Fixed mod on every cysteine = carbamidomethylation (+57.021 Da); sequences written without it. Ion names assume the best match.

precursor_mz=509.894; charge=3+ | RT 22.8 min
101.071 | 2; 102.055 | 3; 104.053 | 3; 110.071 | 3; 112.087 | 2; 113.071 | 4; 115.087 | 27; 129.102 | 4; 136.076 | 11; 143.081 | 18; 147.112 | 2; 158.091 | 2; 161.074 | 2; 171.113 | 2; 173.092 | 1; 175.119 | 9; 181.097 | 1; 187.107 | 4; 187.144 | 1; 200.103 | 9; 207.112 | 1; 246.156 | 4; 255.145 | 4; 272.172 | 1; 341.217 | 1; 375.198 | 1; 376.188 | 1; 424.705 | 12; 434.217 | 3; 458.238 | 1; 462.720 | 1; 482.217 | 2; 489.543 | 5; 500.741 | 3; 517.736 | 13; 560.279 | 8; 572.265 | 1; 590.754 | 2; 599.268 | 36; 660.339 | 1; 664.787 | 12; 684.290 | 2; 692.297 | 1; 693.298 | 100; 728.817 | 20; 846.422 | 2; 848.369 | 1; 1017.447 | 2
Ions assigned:
  175.119 y1
  434.217 y3
  692.297 y5
  424.705 y6²⁺
  482.217 y7²⁺
  517.736 y8²⁺
  599.268 y9²⁺
  664.787 y10²⁺
  693.298 y11²⁺
  728.817 y12²⁺
  143.081 b2
  200.103 b3
  158.091 y1-NH3
  1017.447 y8-NH3
  590.754 y9-NH3²⁺
  684.290 y11-H2O²⁺
  115.087 a2
  101.071 imm(Q)
  102.055 imm(E)
  104.053 imm(M)
  112.087 imm(R-NH3)
  136.076 imm(Y)
Sequence: AAGMYADREEQMR - 0.99
Modified residues: none
Chemical formula: C61H98N20O22S2
Calculated mass: 1526.6606 Da
Intensity explained: 82%
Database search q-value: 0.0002
Source protein: peptidylprolyl isomerase (BN1205_099250, B6K996)
Measured neutral mass: 1526.660 Da

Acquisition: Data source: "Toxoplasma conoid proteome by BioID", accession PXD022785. The sample was obtained from Toxoplasma gondii RH. The sample: strain: RH Δku80 TATi; material: tachyzoites; treatment: biotin; dose: 150 µM; time: 24 h; medium: ED1 medium in human foreskin fibroblasts; extract: streptavidin pulldown. Proteolysis: trypsin. What were the spectra measured on? Q Exactive.